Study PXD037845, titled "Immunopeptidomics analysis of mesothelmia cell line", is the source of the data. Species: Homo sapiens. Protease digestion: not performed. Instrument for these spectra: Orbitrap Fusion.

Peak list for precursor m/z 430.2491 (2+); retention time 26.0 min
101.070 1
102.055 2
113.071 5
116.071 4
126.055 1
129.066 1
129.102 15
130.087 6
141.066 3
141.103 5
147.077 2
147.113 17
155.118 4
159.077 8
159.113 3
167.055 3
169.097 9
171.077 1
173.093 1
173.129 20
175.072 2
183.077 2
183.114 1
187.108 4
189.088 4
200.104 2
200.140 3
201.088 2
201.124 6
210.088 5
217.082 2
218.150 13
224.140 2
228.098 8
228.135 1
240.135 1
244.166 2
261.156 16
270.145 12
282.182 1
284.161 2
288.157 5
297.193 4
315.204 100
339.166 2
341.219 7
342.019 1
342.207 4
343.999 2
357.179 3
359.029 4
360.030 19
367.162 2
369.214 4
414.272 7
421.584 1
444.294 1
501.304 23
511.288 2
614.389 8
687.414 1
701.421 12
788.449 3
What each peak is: 147.113 -> y1 +K; 218.150 -> y2 +A; 315.204 -> y3 +P; 414.272 -> y4 +V; 501.304 -> y5 +S; 614.389 -> y6 +I; 701.421 -> y7 +S; 788.449 -> y8 +S; 159.077 -> b2 +AS; 129.102 -> y1-H2O; 130.087 -> y1-NH3; 200.140 -> y2-H2O; 201.124 -> y2-NH3; 297.193 -> y3-H2O; 342.207 -> y7-H2O++; 141.066 -> b2-H2O; 228.098 -> b3-H2O; 141.103 -> PA-CO internal; 147.077 -> SS-CO internal; 159.113 -> SV-CO internal; 169.097 -> PA internal; 175.072 -> SS internal; 187.108 -> SV internal; 270.145 -> SSI-H2O internal; 284.161 -> SVP internal; 288.157 -> SSI internal
ID: ASSISVPAK
Confidence: 99%
Formula: C37H66N10O13; Monoisotopic mass: 858.4811 Da; Error: +3.0 ppm; Cleavages seen: 8 of 8; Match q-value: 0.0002; Residues the ladder does not order: none